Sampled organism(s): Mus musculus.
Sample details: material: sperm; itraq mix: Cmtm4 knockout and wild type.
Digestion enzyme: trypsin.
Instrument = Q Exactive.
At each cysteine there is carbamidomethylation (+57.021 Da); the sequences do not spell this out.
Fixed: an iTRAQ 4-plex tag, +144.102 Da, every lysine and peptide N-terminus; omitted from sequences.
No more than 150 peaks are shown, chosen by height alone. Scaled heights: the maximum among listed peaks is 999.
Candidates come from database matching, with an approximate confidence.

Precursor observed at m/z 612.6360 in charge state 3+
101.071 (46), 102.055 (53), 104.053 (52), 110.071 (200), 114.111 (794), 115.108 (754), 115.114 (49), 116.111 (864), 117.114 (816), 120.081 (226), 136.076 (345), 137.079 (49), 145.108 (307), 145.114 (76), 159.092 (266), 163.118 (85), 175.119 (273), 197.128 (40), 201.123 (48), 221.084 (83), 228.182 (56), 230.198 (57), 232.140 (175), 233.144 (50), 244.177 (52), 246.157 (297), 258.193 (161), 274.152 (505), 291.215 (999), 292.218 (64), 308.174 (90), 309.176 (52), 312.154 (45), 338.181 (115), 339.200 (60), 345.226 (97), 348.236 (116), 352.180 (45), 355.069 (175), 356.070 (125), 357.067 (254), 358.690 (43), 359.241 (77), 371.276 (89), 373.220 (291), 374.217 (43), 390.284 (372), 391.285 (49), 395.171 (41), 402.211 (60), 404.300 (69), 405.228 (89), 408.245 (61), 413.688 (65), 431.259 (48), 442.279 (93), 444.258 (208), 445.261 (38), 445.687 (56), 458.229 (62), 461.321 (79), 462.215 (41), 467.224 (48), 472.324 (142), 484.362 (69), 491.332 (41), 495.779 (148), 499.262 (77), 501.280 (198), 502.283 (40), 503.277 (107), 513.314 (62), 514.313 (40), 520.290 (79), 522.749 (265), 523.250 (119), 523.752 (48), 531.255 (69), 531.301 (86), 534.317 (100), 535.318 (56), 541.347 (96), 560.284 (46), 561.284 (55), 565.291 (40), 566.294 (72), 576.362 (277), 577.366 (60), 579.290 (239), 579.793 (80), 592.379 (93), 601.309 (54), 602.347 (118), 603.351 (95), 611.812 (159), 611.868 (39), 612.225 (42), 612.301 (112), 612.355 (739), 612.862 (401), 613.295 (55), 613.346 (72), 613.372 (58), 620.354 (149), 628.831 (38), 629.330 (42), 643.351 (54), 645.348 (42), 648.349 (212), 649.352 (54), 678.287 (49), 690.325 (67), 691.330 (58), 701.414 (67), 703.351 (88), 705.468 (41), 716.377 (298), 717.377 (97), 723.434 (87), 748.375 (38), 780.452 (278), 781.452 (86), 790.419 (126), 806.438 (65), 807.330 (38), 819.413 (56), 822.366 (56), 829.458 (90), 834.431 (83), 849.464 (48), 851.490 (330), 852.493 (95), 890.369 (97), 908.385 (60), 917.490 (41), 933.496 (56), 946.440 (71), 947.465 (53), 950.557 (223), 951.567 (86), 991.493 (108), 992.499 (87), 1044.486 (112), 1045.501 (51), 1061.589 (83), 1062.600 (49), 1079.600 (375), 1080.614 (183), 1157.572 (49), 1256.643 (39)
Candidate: GAEEM(ox)ETVIPVDVMR
Certainty: 0.90
Runners-up: none in contention
PTMs: oxidation on M5
Chemical formula: C74[13C]3H130N19[15N]O27S2
Monoisotopic mass: 1834.8927 Da
Error: -3.5 ppm
Intensity explained: 25%
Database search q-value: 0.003
Organism: Mus musculus
Observed mass: 1834.886 Da
Order taken from the database: G1-E3, P10-D12, V13-M14
Interpreted peaks: 102.055 (immonium E), 104.053 (immonium M), 114.111 (reporter), 115.108 (reporter), 115.114 (reporter), 116.111 (reporter), 117.114 (reporter), 145.108 (tag ion), 175.119 (y1), 358.690 (y6²⁺), 374.217 (a3), 402.211 (b3), 405.228 (y3), 531.255 (b4), 601.309 (y5-H2O), 678.287 (b5), 716.377 (y6), 717.377 (y6 isotope), 807.330 (b6), 829.458 (y7), 890.369 (b7-H2O), 908.385 (b7)